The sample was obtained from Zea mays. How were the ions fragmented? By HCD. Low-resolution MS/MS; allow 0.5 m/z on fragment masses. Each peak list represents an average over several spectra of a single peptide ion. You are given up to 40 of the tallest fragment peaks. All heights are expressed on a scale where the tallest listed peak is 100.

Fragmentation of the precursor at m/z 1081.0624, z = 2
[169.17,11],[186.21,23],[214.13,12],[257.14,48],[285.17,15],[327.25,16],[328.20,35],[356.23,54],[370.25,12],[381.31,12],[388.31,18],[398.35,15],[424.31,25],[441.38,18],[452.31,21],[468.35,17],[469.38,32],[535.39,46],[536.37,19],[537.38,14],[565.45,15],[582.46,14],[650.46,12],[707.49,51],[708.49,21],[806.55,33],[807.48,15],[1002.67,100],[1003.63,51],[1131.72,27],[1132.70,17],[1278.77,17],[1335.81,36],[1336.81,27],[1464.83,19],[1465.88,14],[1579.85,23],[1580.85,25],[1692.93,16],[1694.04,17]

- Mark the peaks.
  388.31 y4, 535.39 y5, 650.46 y6, 707.49 y7, 806.55 y8, 1002.67 y10, 1131.72 y11, 1278.77 y12, 1335.81 y13, 1464.83 y14, 1579.85 y15, 1692.93 y16, 257.14 b3, 356.23 b4, 469.38 b5, 582.46 b6, 370.25 y4-H2O, 452.31 b5-NH3, 565.45 b6-NH3, 328.20 a4, 441.38 a5, 536.37 y5 isotope, 708.49 y7 isotope, 807.48 y8 isotope, 1003.63 y10 isotope, 1132.70 y11 isotope, 1336.81 y13 isotope, 1465.88 y14 isotope, 1580.85 y15 isotope, 1694.04 y16 isotope

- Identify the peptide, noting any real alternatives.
  - AANVLLDEGFEPVVGDFGLAK - almost certain

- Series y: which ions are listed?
  y4, y5, y6, y7, y8, y10, y11, y12, y13, y14, y15 and y16.

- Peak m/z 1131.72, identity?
  The signal at m/z 1131.72 is annotated y11: the last 11 residues (EPVVGDFGLAK), charge 1+.

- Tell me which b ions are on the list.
  b3, b4, b5 and b6.